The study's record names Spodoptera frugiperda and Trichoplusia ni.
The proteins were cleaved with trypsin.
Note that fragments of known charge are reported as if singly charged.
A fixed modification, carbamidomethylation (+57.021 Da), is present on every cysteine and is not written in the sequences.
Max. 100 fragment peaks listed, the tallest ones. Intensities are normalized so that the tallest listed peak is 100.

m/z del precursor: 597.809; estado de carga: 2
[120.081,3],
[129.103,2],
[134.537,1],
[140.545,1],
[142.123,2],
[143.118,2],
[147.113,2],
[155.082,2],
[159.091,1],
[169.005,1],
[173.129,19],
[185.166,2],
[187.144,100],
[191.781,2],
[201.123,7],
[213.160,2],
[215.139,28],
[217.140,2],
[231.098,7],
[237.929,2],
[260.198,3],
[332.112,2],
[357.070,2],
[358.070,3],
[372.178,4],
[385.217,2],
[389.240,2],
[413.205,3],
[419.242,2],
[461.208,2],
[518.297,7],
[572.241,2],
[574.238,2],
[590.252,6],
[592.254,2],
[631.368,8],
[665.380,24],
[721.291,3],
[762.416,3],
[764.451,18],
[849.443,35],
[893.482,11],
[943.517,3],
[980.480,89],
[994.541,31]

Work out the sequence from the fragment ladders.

For precursor m/z 597.809 and charge 2+: neutral mass 1193.603 Da.

We read the y series from the C-terminus, starting from water plus a proton (19.018):
y1 147.113: +128.095 = K
y2 260.198: +113.085 = L/I
y3 389.240: +129.042 = E
y5 631.368: +242.128 = a gap, perhaps E + L/I, or K + N
y6 762.416: +131.048 = M
y7 849.443: +87.027 = S
y8 980.480: +131.037 = M
Intact peptide (MH+) less the final y ion: 214.13 = a gap, perhaps L/I + T

These singly charged ions give only part of the sequence: [gap 214.13]MSM[gap 242.128]ELK. L is written for L/I.

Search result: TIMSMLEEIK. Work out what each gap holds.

214.13 = TI (calculated 214.132)
242.128 = LE (calculated 242.127)
Peptide mass: 1193.604 Da (calculated).

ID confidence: 99%
Interpreted peaks:
129.10	y1-H2O
147.11	y1
187.14	a2
215.14	b2
260.20	y2
372.18	int(LEE)
389.24	y3
461.21	int(SMLE)
631.37	y5
762.42	y6
849.44	y7
980.48	y8